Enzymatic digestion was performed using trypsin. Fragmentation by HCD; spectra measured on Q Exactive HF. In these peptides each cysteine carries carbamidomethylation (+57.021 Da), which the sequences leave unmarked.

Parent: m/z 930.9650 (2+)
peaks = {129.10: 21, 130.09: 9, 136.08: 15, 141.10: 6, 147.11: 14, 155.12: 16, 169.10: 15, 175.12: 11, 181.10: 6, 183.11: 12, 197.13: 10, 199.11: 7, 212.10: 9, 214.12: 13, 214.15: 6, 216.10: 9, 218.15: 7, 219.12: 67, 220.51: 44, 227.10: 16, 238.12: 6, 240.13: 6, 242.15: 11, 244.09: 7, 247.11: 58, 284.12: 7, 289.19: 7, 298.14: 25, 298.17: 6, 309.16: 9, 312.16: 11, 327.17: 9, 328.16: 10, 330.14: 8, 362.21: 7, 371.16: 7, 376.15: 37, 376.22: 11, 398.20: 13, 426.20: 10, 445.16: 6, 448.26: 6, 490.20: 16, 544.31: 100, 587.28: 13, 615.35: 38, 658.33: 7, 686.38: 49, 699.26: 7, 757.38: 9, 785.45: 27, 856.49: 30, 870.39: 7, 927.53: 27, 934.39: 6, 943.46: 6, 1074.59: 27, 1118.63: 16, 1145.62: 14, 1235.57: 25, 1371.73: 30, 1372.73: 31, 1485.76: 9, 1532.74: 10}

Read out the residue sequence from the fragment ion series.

Since the precursor at m/z 930.9650 has charge 2+, its neutral mass is 1859.915 Da.

y ladder, read from the C-terminal end, beginning with water plus a proton (19.018):
y1 147.11: +128.09 = K
y2 218.15: +71.04 = A
y3 289.19: +71.04 = A
y4 376.22: +87.03 = S
y6 544.31: +168.09 = perhaps A + P (order unknown)
y7 615.35: +71.04 = A
y8 686.38: +71.03 = A
y9 785.45: +99.07 = V
y10 856.49: +71.04 = A
y11 927.53: +71.04 = A
y12 1074.59: +147.06 = F
y13 1145.62: +71.03 = A
y15 1371.73: +226.11 = perhaps E + P (order unknown)
y16 1485.76: +114.03 = N
Difference between MH+ and the last y ion: 375.16 = a stretch of undetermined residues

b ions: N-terminus first, starting mass one proton (1.007):
b2 247.11: +246.10 = perhaps M(+15.99) + V (order unknown)
b3 376.15: +129.04 = E
b4 490.20: +114.05 = N
b? 934.39: +444.19 = a stretch of undetermined residues

Result: (246.10 Da)EN(226.11 Da)AFAAVAA(168.09 Da)SAAK, incomplete where a mass is shown.

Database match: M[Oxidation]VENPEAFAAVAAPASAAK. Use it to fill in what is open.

M[Oxidation]V weighs 246.104, for the gap of 246.10.
PE weighs 226.095, for the gap of 226.11.
PA weighs 168.090, for the gap of 168.09.
Peptide mass: 1859.909 Da (calculated).

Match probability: 0.99
Ions assigned:
544.31	y6
219.12	a2
247.11	b2
686.38	y8
615.35	y7
376.15	b3
1372.73	y15 iso1
856.49	y10
1371.73	y15
785.45	y9
1074.59	y12
927.53	y11
298.14	int(PEA)
129.10	y1-H2O
227.10	int(PE)
490.20	b4
169.10	int(AP)
147.11	y1
1145.62	y13
398.20	int(PASAA)
587.28	int(PEAFAA)
183.11	b2-CH4SO
242.15	int(AAV)
376.22	y4
312.16	b3-CH4SO
426.20	b4-CH4SO
216.10	int(EN-CO)
327.17	int(APAS)
1485.76	y16
212.10	int(NP)
130.09	y1-NH3
289.19	y3
199.11	int(PE-CO)
218.15	y2
870.39	b8-CH4SO
244.09	int(EN)
699.26	b6-NH3
934.39	b8
141.10	int(AP-CO)
240.13	int(AAP)